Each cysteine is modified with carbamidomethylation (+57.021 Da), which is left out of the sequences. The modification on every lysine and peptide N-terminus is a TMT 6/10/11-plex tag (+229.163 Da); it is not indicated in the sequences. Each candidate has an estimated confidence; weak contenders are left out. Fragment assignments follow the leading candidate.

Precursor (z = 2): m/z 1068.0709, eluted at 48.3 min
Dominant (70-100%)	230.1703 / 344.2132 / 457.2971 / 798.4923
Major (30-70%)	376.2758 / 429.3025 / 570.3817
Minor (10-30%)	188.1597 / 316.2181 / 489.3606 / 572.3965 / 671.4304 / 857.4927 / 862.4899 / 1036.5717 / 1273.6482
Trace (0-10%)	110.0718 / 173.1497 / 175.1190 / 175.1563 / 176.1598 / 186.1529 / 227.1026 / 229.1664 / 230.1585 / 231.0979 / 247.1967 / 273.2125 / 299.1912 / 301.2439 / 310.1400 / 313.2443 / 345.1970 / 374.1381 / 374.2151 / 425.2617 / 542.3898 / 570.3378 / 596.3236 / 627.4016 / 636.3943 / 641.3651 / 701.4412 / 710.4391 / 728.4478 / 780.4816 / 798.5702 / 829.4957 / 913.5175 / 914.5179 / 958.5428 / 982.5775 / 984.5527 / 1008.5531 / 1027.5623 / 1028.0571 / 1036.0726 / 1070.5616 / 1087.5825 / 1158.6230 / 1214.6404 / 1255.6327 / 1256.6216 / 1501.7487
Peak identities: y1 +K (376.2758); y2 +I (489.3606); y3 +M(ox) (636.3943); y5 +PE (862.4899); b1 +N (344.2132); b2 +L (457.2971); b3 +L (570.3817); b4 +T (671.4304); b5 +G (728.4478); b6 +E (857.4927); b7 +T (958.5428); b8 +E (1087.5825); b9 +A (1158.6230); b10 +D (1273.6482); y3-CH4SO (572.3965); y4-CH4SO (701.4412); y5-CH4SO (798.4923); y6-CH4SO (913.5175); y7-CH4SO (984.5527); y9-CH4SO (1214.6404); y12-CH4SO (1501.7487); b5-H2O (710.4391); b8-NH3 (1070.5616); b10-H2O (1255.6327); b10-NH3 (1256.6216); a1 (316.2181); a2 (429.3025); a3 (542.3898); a6 (829.4957); prec-CH4SO(2+) (1036.0726); internal PE (227.1026); internal ET (231.0979); internal PEM(ox) (374.1381); cleaved tag (230.1703); prec-CH4SO(2+) isotope (1036.5717)
Possible peptides:
#1 NLLTGETEADPEM(ox)IK [confident, 99%]
Elemental formula: C86[13C]8H157N19[15N]2O32S
Theoretical neutral mass: 2134.1233 Da
Precursor mass error: +1.8 ppm
Share of listed intensity explained: 87%
Bond coverage: 13 of 14
Protein: Putative lipid scramblase CLPTM1 (Clptm1, Q8VBZ3)
Protein positions: 210-224
Precursor neutral mass: 2134.127 Da
Stretches of unproven order: P11-E12

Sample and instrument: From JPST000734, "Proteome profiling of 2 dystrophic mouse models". Sample: Mus musculus. The sample: strain: C57BL/6 background; material: tibialis anterior muscle; health: mixed: healthy and Duchenne muscular dystrophy models; time: 16 weeks of age; multiplexed genotypes: wild type, mdx, mdx52 (3 mice each); fraction: IEF fraction 20. Proteolytic enzyme: trypsin. Acquisition details: instrument Q Exactive, fragmentation HCD.